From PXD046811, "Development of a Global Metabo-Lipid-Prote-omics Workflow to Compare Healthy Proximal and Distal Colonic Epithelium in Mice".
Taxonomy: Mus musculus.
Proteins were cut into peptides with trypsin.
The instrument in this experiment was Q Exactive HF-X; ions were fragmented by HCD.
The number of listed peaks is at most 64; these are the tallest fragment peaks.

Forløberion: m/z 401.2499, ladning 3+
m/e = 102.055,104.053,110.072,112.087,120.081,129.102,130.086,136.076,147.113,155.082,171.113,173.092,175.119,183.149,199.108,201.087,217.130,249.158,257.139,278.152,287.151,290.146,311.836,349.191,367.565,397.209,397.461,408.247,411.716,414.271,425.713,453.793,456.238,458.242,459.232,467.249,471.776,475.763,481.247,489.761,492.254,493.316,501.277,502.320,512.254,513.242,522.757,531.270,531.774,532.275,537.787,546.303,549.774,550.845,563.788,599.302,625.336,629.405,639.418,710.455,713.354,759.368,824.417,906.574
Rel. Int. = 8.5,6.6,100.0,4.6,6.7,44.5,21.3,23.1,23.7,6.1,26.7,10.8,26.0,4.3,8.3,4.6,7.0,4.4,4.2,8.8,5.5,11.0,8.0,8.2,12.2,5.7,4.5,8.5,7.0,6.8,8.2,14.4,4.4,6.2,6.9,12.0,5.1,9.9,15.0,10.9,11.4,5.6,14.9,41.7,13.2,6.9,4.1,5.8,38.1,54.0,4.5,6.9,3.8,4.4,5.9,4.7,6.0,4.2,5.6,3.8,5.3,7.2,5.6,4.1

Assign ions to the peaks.
129.102 -> y1-H2O | 130.086 -> y1-NH3 | 147.113 -> y1 | 171.113 -> a2 | 199.108 -> b2 | 278.152 -> b3-H2O | 367.565 -> y11³⁺ | 414.271 -> y4 | 453.793 -> y9²⁺ | 493.316 -> int PVAPK | 502.320 -> y10²⁺ | 550.845 -> y11²⁺ | 639.418 -> y6 | 710.455 -> y7 | 906.574 -> y9

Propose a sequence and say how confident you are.
TPPPVAPKPAVK - 0.99